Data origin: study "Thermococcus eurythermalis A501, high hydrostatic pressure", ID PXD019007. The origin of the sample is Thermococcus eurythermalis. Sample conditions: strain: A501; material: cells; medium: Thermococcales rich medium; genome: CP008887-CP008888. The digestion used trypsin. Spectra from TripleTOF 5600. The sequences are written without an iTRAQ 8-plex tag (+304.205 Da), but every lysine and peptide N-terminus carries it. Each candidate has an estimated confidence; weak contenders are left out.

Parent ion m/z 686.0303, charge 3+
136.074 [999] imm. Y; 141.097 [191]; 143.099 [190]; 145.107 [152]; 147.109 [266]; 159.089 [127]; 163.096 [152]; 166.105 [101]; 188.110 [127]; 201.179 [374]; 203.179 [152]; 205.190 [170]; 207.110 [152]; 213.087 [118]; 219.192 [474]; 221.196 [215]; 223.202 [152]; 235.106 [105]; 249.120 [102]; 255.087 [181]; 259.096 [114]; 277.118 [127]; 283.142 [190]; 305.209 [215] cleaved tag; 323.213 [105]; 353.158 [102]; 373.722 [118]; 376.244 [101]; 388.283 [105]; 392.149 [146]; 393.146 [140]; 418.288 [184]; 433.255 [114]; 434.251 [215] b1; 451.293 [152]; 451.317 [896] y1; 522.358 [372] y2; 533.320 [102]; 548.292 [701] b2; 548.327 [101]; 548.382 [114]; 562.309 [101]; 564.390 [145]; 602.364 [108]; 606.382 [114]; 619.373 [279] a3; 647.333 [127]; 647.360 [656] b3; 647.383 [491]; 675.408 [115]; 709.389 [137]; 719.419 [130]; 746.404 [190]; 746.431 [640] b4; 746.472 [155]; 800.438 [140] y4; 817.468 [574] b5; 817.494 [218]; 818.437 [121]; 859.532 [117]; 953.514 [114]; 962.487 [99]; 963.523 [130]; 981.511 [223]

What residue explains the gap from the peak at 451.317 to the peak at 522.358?
The separation is 71.041, consistent with alanine (A) at residue mass 71.037.

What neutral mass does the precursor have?
M = (m/z − 1.00728) × 3 = 2055.069 Da.

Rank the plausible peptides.
ENVVAYFEDYAK
Probability: 0.99

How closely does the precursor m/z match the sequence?
The calculated m/z comes out at 686.0331, for an error of -4.1 ppm.

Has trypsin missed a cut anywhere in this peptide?
No missed cleavages.